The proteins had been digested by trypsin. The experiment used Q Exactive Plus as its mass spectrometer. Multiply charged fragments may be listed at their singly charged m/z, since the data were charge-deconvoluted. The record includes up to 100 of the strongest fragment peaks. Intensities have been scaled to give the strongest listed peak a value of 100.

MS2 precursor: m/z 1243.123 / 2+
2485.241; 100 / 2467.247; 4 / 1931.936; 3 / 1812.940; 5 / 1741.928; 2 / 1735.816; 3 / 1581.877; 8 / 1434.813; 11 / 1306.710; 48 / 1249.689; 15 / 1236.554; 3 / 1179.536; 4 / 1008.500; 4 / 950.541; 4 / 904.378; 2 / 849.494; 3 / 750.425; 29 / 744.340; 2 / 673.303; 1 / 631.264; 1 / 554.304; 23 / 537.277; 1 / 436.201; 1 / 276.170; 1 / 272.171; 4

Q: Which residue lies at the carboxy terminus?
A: R = arginine.

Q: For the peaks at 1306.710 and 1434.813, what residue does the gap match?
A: The gap amounts to 128.103; the matching residue is lysine (K) at residue mass 128.095.

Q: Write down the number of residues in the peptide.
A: The peptide is 23 residues long.

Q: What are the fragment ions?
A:
272.171: y_2
554.304: y_5
750.425: y_7
849.494: y_8
950.541: y_9
1249.689: y_12
1306.710: y_13
1434.813: y_14
1581.877: y_15
1812.940: y_17
673.303: b_6
744.340: b_7
904.378: b_8
1179.536: b_10
1236.554: b_11
1735.816: b_16
1931.936: b_18
537.277: y_5-NH3
2485.241: p
276.170: FK internal
436.201: C[+57.0215]FK internal

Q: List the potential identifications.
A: {"LLEDSDAC[+57.0215]FKGPTTTVPVPNAPR": 0.99}